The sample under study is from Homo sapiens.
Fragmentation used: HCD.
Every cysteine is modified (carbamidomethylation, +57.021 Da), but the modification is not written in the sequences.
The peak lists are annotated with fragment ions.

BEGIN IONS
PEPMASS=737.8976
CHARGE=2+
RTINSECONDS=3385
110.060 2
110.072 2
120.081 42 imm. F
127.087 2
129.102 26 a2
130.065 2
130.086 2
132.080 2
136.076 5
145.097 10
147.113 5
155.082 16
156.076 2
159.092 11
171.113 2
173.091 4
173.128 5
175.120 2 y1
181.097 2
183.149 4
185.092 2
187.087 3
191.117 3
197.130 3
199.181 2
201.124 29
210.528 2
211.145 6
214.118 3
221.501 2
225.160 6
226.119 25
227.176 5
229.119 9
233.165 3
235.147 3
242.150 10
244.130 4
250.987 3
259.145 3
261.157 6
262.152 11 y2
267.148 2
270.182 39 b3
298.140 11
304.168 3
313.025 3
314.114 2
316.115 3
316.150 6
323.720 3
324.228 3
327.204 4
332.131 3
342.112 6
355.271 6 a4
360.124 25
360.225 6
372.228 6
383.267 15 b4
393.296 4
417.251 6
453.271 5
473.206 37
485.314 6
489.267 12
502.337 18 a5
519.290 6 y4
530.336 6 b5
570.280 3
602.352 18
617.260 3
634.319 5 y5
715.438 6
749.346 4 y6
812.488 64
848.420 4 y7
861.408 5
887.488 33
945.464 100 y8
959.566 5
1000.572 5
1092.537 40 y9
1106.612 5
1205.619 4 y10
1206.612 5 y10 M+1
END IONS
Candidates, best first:
1. GVLLFPVDDKESR: secure, 99%
Formula: C66H107N17O21 | Monoisotopic mass: 1473.7827 Da | Backbone bonds with an ion: 9 of 12 | Species: Homo sapiens